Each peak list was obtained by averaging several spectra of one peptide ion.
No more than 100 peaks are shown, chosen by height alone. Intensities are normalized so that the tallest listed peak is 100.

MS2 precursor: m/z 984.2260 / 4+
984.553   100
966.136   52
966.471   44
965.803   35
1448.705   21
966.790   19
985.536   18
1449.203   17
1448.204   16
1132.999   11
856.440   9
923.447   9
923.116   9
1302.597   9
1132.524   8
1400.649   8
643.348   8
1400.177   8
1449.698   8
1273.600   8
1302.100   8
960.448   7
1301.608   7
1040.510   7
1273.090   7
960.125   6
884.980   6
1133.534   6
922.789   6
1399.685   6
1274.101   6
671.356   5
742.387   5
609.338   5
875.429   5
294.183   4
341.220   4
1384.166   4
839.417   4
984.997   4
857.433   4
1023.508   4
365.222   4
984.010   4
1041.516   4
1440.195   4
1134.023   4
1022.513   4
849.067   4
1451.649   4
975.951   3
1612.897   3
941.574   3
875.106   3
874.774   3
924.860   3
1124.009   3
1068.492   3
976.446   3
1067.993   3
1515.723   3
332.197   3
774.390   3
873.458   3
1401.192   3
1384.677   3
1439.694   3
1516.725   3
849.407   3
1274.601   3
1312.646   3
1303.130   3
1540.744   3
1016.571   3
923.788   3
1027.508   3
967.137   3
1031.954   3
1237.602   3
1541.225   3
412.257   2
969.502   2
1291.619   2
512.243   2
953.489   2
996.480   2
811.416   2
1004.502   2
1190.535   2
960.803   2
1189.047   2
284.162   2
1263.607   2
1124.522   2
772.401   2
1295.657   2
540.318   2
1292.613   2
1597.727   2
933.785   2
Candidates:
- LQVAAGMANPSPPVGPALGQQGVN(deam)IM(ox)EFC(cam)KAFN(deam)AKTDS [probable, 90%]
Formula: C170H269N45O56S3; Cleavages seen: 9 of 37; Protein: Large ribosomal subunit protein uL11 (rplK, P0A7J7)
Assignments: b(3) (341.220), b(4) (412.257), b(6) (540.318), b(7) (671.356), b(8) (742.387), b(9)-NH3 (839.417), b(9) (856.440), b(9) M+1 (857.433), b(10) (953.489), b(11)-H2O (1022.513), b(11)-NH3 (1023.508), b(11) (1040.510), b(11) M+1 (1041.516), y(23)-H2O++ (1263.607), b(30)++ (1540.744), b(30)++ M+1 (1541.225)

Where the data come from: The sample under study is from Escherichia coli. Precursors were fragmented using HCD.